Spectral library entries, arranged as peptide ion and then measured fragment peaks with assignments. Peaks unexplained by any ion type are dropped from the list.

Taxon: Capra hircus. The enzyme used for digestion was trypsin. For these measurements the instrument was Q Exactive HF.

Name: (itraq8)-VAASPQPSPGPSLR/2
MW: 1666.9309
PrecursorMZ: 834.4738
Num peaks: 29
112.087 6 imm(R-NH3)
175.119 26 y1
288.203 5 y2
323.172 3 int(PQP)
339.165 9 int(PSPG)
376.282 24 a1
404.277 100 b1
452.250 6 int(PGPSL)
455.260 10 y4-NH3
472.285 7 y4
475.314 44 b2
512.285 4 y5-NH3
518.357 5 a3
529.303 4 y5
546.353 23 b3
605.392 5 a4
609.337 30 y6-NH3
615.375 9 b4-H2O
626.364 18 y6
633.388 14 b4
793.422 13 y8-NH3
810.450 27 y8
858.497 5 b6
921.492 4 y9-NH3
1035.556 33 y10
1122.588 15 y11
1193.628 18 y12
1247.616 4 y13-NH3
1264.667 27 y13
Probability: 99%

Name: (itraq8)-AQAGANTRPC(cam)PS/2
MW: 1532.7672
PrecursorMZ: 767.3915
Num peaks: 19
112.087 9 imm(R-NH3)
200.103 10 int(AGA)
203.102 52 y2
305.210 16 whole tag
348.251 17 a1
363.134 12 y3
376.246 100 b1
460.189 25 y4
476.321 9 a2
504.303 48 b2
575.341 17 b3
599.272 11 y5-NH3
632.362 12 b4
703.398 18 b5
902.398 10 y8
959.435 15 y9
1030.473 30 y10
1141.506 15 y11-NH3
1158.541 20 y11
Probability: 99%

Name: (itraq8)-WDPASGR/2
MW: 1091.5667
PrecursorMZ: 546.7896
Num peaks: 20
112.087 6 imm(R-NH3)
145.062 2 int(SG)
158.093 6 y1-NH3
169.097 6 int(PA)
175.119 15 y1
215.114 3 y2-NH3
232.140 3 y2
256.131 4 int(PAS)
302.147 6 y3-NH3
305.210 4 whole tag
319.175 2 y3
373.179 2 y4-NH3
390.211 2 y4
469.254 5 y5-H2O
470.237 9 y5-NH3
487.263 100 y5
491.288 4 b1
585.262 3 y6-NH3
602.289 3 y6
606.315 13 b2
Probability: 99%

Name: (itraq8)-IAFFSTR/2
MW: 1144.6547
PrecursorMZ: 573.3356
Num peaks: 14
112.087 12 imm(R-NH3)
158.093 29 y1-NH3
175.119 100 y1
276.168 9 y2
305.210 16 whole tag
346.170 9 y3-NH3
363.199 12 y3
390.296 7 a1
418.292 24 b1
489.331 19 b2
510.271 12 y4
636.395 8 b3
657.335 15 y5
728.373 33 y6
Probability: 99%